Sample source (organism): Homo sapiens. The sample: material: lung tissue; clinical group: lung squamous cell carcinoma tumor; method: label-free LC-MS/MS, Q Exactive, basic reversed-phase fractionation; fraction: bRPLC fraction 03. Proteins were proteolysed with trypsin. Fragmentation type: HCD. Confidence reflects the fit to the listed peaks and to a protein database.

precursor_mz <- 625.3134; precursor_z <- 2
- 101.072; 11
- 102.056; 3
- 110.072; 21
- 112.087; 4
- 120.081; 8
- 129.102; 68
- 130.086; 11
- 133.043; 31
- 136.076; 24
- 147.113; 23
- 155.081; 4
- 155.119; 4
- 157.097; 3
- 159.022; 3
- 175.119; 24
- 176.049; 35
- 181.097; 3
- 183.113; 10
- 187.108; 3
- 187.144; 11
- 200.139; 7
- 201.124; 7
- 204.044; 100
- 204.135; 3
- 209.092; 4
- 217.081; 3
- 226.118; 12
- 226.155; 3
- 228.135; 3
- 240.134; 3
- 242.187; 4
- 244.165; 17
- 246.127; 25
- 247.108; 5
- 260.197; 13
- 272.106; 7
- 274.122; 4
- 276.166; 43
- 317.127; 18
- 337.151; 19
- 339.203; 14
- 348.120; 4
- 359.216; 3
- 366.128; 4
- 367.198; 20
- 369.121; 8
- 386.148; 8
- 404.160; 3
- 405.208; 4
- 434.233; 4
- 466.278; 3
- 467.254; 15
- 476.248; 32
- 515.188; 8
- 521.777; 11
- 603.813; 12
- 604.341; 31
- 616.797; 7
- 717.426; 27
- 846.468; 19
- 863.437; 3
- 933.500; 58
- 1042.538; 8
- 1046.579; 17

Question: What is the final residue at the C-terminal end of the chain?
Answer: Arginine, R.

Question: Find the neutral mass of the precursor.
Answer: 1248.612 Da, found by subtracting 1.00728 from the m/z and multiplying the difference by 2.

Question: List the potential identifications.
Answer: (+43.01)-C(+57.02)ISELKAETR (0.99)

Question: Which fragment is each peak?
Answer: y1 +R at 175.119, y2 +T at 276.166, y3 +E at 405.208, y4 +A at 476.248, y5 +K at 604.341, y6 +L at 717.426, y6^2 at 359.216, y7 +E at 846.468, y8 +S at 933.500, y8^2 at 467.254, y9 +I at 1046.579, b1 +(+43.01)-C(+57.02) at 204.044, b2 +I at 317.127, b3 +S at 404.160, b3-H2O at 386.148, b4-H2O at 515.188, a1 at 176.049, precursor-NH3^2 at 616.797, internal IS-H2O at 183.113, internal KA at 200.139, internal IS at 201.124, internal SE at 217.081, internal LK at 242.187, immonium E at 102.056, immonium R-NH3 at 112.087, immonium C(cam) at 133.043

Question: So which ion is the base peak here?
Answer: Ion: b1. m/z: 204.044. Corresponds to the first residue (C), charge 1+.

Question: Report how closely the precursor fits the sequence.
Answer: Against the calculated m/z of 625.3139, the error is -0.8 ppm.